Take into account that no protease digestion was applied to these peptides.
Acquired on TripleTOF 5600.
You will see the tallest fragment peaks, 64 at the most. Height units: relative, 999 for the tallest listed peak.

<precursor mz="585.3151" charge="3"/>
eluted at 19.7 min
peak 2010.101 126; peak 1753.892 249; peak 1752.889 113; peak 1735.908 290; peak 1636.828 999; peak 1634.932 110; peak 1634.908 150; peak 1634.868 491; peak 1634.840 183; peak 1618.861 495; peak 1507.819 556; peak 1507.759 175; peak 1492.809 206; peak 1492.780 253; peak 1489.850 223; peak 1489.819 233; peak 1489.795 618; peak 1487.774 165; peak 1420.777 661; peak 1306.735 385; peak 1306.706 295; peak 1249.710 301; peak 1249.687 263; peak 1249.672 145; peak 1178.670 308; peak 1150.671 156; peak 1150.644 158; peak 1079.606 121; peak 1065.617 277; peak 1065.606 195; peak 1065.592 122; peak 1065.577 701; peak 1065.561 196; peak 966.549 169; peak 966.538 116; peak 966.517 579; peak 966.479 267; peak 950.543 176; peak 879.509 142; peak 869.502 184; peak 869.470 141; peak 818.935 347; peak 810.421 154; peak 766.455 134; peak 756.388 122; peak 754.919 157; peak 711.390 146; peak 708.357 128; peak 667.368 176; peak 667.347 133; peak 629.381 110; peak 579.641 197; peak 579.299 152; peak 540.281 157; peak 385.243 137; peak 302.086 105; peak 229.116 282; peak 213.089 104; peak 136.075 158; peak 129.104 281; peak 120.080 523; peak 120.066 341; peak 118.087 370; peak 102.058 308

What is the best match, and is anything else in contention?
VPLYRHIADLAGNSEV 99%

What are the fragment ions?
118.087 = y1, 136.075 = immonium Y, 229.116 = y2-H2O, 579.299 = prec-H2O^3+, 579.641 = prec-NH3^3+, 629.381 = b5, 667.368 = internal PLYRH, 810.421 = b15-NH3^2+, 818.935 = b15^2+, 879.509 = b7, 950.543 = b8, 1065.577 = b9, 1150.671 = a10, 1178.670 = b10, 1249.710 = b11, 1306.735 = b12, 1420.777 = b13, 1489.795 = b14-H2O, 1507.819 = b14, 1618.861 = b15-H2O, 1636.828 = b15

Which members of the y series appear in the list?
y1.

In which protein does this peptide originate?
Alpha-enolase (ENO1, P06733), residues 128 to 143.

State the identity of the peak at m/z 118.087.
The peak at m/z 118.087 is y1: the last residue (V), charge 1+.

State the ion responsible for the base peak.
m/z 1636.828 is labelled b15, which refers to the first 15 residues (VPLYRHIADLAGNSE), charge 1+.